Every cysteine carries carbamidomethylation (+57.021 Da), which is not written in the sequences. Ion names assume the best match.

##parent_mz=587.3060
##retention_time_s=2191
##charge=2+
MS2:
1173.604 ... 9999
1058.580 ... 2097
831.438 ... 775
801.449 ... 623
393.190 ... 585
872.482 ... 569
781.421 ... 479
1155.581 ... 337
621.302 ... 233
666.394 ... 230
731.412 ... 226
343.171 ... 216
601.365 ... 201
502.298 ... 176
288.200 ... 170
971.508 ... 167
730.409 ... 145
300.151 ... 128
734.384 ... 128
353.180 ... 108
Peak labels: 393.190: y_3 +SMR | 621.302: y_5 +ID | 734.384: y_6 +I | 831.438: y_7 +P | 1058.580: y_9 +AR | 343.171: b_3 +DAR | 666.394: b_6 +PII | 781.421: b_7 +D | 1173.604: p
Ranked matches: {"DARPIIDSMR": 0.99}
Mods: none | Theoretical neutral mass: 1172.5972 Da | Explained intensity: 84% | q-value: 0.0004 | From protein: Deoxyhypusine synthase-like protein (CC_0359, Q9AB72) | Taxon: Caulobacter vibrioides | Neutral mass: 1172.597 Da | Specificity: one end was not made by the enzyme | Residues whose order the peaks leave open: A2-R3, S8-R10

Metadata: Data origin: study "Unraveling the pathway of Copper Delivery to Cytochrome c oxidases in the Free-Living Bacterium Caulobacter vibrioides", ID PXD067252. The sample analysed here came from Caulobacter vibrioides NA1000. Conditions of this sample: strain: NA1000; material: whole cells. Digestion protease: trypsin. Which instrument? timsTOF Pro.